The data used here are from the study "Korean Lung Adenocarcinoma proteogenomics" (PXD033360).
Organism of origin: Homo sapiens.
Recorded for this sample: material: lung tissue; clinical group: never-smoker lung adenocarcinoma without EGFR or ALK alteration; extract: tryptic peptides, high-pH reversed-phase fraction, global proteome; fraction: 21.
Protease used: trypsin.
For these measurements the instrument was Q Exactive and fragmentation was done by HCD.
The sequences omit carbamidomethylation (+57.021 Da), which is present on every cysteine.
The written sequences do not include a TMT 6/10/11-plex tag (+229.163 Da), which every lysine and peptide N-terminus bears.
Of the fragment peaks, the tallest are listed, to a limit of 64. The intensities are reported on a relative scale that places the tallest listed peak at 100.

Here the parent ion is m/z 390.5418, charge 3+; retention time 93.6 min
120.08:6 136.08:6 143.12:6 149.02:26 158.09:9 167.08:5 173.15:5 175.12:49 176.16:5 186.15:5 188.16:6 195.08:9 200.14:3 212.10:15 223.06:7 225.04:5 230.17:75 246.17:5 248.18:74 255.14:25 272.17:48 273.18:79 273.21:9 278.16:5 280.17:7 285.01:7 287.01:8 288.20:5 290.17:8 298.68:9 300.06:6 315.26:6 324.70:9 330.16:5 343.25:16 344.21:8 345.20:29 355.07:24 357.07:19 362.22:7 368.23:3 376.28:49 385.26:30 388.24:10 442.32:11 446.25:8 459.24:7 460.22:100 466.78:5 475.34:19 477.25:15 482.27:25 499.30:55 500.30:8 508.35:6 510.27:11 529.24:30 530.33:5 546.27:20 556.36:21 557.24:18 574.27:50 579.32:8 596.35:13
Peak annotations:
  175.12 y1
  272.17 y2
  385.26 y3
  499.30 y4
  596.35 y5
  298.68 y5++
  345.20 b1
  460.22 b2
  574.27 b3
  158.09 y1-NH3
  255.14 y2-NH3
  368.23 y3-NH3
  482.27 y4-NH3
  579.32 y5-NH3
  290.17 y5-NH3++
  557.24 b3-NH3
  546.27 a3
  212.10 internal NP
  230.17 cleaved tag
What it could be: {"DDNPNLPR": 0.99}
Precursor mass error: -0.3 ppm
Backbone bonds with an ion: 7 of 7
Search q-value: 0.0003
Protein: Albumin (ALB, P02768)
Position in protein: 131-138
Residues the ladder does not order: none